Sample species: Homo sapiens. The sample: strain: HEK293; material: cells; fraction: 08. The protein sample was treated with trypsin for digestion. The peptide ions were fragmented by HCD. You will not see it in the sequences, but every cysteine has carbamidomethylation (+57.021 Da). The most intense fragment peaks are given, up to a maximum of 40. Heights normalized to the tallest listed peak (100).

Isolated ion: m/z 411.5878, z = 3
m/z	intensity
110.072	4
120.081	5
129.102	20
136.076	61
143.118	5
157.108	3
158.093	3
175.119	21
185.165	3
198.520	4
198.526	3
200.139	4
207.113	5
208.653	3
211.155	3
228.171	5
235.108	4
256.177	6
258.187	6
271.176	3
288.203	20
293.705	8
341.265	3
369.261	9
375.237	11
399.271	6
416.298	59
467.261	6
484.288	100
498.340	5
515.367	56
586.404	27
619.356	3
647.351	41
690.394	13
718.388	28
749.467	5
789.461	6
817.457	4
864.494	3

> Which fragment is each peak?
175.119 (y1 +R); 288.203 (y2 +I); 416.298 (y3 +K); 208.653 (y3(2+)); 515.367 (y4 +V); 258.187 (y4(2+)); 586.404 (y5 +A); 293.705 (y5(2+)); 749.467 (y6 +Y); 375.237 (y6(2+)); 864.494 (y7 +D); 256.177 (b2 +RV); 369.261 (b3 +I); 484.288 (b4 +D); 647.351 (b5 +Y); 718.388 (b6 +A); 817.457 (b7 +V); 157.108 (y1-H2O); 158.093 (y1-NH3); 271.176 (y2-NH3); 399.271 (y3-NH3); 200.139 (y3-NH3(2+)); 498.340 (y4-NH3); 120.081 (b2-NH3(2+)); 467.261 (b4-NH3); 341.265 (a3); 619.356 (a5); 690.394 (a6); 789.461 (a7); 207.113 (int(YA-CO)); 228.171 (int(VK)); 235.108 (int(YA)); 136.076 (Y immonium)

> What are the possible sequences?
RVIDYAVKIR, 99%